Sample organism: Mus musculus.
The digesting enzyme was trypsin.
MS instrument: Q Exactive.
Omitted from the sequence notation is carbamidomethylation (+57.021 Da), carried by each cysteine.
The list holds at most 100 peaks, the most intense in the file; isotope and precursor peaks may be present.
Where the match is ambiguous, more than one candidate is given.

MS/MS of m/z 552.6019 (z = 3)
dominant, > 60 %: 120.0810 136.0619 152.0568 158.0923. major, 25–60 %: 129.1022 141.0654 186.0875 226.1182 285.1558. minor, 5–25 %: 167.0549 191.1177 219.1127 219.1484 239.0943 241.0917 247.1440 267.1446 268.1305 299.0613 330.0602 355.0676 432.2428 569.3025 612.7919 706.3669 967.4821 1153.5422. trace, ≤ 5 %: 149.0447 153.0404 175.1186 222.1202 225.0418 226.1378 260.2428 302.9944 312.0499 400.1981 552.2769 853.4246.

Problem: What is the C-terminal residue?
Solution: Leucine or isoleucine (L/I)

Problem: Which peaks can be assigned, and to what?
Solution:
| m/z | ion |
|---|---|
| 432.2428 | y4 |
| 569.3025 | y5 |
| 706.3669 | y6 |
| 853.4246 | y7 |
| 967.4821 | y8 |
| 1153.5422 | y10 |
| 186.0875 | b2 |
| 285.1558 | b3 |
| 612.7919 | b11^2+ |
| 267.1446 | b3-H2O |
| 268.1305 | b3-NH3 |
| 158.0923 | a2 |
| 191.1177 | internal FA-CO |
| 219.1127 | internal FA |
| 219.1484 | internal VF-CO |
| 247.1440 | internal VF |
| 120.0810 | imm. F |

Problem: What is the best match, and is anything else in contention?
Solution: NAVFAGENFHHGDKL
Est. probability: 0.99
Also possible: none

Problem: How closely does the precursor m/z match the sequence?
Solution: The expected m/z is 552.6023, making the error -0.8 ppm.

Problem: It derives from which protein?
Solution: Enolase 1 (ENO1, P00924, Saccharomyces cerevisiae), residues 423 to 437.

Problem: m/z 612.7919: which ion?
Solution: m/z 612.7919 represents b11^2+, namely the first 11 residues (NAVFAGENFHH), charge 2+.

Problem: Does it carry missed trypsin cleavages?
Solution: Yes: after K14 (1 in all).